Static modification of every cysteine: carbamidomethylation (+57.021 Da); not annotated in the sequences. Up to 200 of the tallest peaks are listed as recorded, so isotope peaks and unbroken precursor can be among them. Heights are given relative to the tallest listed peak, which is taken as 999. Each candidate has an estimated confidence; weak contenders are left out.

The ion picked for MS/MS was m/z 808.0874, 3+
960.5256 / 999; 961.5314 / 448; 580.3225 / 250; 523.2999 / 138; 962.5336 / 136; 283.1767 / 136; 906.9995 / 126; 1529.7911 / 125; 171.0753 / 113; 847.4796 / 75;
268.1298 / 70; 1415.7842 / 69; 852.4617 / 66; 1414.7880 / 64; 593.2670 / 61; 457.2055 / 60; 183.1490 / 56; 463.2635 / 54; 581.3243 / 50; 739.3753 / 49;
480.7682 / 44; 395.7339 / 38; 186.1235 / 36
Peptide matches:
1. GPP[+15.9949]GSAGAPGKDGLNGLP[+15.9949]GPIGPPGPR, 30%
2. GP[+15.9949]PGSAGAPGKDGLNGLP[+15.9949]GPIGPPGPR, 5%
Observed mass: 2421.240 Da
Fragment assignments, taking the likeliest candidate: 171.0753 [internal P[+15.9949]G] | 186.1235 [internal GK] | 268.1298 [b3] | 283.1767 [internal PGK] | 395.7339 [y8²⁺] | 457.2055 [internal P[+15.9949]GSAGA] | 480.7682 [y10²⁺] | 523.2999 [y5] | 580.3225 [y6] | 581.3243 [y6 iso1] | 593.2670 [b8-H2O] | 847.4796 [y9] | 960.5256 [y10] | 961.5314 [y10 iso1] | 962.5336 [y10 iso2] | 1414.7880 [y15] | 1415.7842 [y15 iso1]

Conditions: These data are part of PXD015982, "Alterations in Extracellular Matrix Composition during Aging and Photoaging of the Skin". This one is from Homo sapiens. Sample details: material: skin, inner arm (sun-protected); extract: insoluble ECM fraction (CNBr digest). Digest: trypsin. The mass spectrometer was LTQ Orbitrap Velos.